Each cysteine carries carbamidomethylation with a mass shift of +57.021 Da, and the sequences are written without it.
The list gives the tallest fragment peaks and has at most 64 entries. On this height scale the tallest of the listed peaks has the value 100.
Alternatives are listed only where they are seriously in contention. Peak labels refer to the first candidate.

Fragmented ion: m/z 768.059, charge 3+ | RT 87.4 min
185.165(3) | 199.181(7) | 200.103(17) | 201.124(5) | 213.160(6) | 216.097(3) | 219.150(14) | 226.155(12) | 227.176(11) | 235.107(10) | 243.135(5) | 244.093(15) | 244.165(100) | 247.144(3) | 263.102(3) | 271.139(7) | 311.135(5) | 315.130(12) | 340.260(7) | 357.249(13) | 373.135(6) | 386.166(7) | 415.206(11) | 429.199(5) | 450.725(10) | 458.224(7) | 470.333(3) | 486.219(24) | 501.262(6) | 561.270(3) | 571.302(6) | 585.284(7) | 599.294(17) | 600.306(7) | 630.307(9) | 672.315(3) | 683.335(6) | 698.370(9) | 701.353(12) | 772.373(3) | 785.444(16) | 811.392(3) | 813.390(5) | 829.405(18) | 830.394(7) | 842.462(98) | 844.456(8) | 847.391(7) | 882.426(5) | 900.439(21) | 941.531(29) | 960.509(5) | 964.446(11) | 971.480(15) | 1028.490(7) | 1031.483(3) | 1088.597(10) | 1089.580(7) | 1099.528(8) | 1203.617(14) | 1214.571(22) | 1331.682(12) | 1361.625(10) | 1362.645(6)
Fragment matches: 199.18 [int(LI-CO)], 200.10 [int(AQ)], 219.15 [int(FV-CO)], 226.16 [y2-H2O], 227.18 [int(LI)], 235.11 [int(DF-CO)], 243.14 [int(EL)], 244.09 [int(GAD)], 244.17 [y2], 247.14 [int(FV)], 263.10 [int(DF)], 271.14 [int(AQA)], 315.13 [int(AGAD)], 357.25 [y3], 373.14 [int(GGEE)], 415.21 [b8 2+], 429.20 [int(GEEL)], 450.73 [b9 2+], 470.33 [y4], 501.26 [b5], 630.31 [b6], 672.32 [b14-H2O 2+], 683.34 [b7-H2O], 701.35 [b7], 785.44 [y7], 811.39 [b8-H2O], 829.41 [b8], 842.46 [y8], 882.43 [b9-H2O], 900.44 [b9], 941.53 [y9], 964.45 [b20-H2O 2+], 971.48 [b10], 1028.49 [b11], 1088.60 [y10], 1099.53 [b12], 1203.62 [y11], 1214.57 [b13], 1331.68 [y13], 1361.63 [b14]
Peptide call: GTKVDEAQAAGADFVGGEELIPK (very strong)
Calculated monoisotopic mass: 2301.1489 Da

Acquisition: Peptides were generated by digestion with trypsin.